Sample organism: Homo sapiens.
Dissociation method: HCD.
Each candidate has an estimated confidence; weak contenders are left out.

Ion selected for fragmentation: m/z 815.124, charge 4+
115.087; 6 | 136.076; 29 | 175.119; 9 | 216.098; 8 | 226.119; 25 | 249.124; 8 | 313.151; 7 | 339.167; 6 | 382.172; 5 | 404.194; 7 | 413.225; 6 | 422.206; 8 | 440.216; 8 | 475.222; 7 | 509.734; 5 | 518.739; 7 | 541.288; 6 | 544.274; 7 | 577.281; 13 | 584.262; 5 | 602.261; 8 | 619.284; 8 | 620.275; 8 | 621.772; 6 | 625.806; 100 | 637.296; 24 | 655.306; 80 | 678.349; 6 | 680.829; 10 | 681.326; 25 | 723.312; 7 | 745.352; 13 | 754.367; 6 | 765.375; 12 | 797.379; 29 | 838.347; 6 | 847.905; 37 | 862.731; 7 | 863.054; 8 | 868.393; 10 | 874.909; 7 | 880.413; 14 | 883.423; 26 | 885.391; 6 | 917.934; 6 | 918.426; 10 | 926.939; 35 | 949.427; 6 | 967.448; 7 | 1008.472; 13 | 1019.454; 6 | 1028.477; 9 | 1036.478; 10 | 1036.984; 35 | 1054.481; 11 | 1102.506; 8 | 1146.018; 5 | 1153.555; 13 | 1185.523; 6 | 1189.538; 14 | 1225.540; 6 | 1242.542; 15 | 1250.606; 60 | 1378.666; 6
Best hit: PGPSTSQPQSSMGYSATSQQPPQYSHQTHR, 0.99
Modifications: none
Calculated mass: 3256.4592 Da
Protein: Cyclin-dependent kinase 8 (CDK8, P49336)
Position in protein: 434-463
Peak labels: {"136.076": "imm Y", "175.119": "y(1)", "216.098": "SQ internal", "226.119": "QP internal", "313.151": "SQP internal", "339.167": "b(4)", "413.225": "y(3)", "422.206": "b(5)-18", "440.216": "b(5)", "541.288": "y(4)", "577.281": "y(9)^2", "625.806": "y(10)^2", "637.296": "b(7)-18", "655.306": "b(7)", "678.349": "y(5)", "680.829": "y(11)-18^2", "681.326": "y(11)-17^2", "745.352": "y(12)-17^2", "765.375": "y(6)", "797.379": "y(13)^2", "847.905": "y(14)^2", "868.393": "y(23)^3", "874.909": "y(15)-17^2", "880.413": "b(9)", "883.423": "y(15)^2", "917.934": "y(16)-18^2", "918.426": "y(16)-17^2", "926.939": "y(16)^2", "967.448": "b(10)", "1008.472": "y(17)^2", "1036.478": "b(11)-18", "1036.984": "y(18)^2", "1054.481": "b(11)", "1102.506": "y(19)^2", "1146.018": "y(20)^2", "1153.555": "y(9)", "1185.523": "b(12)", "1189.538": "y(21)^2", "1242.542": "b(13)", "1250.606": "y(10)", "1378.666": "y(11)"}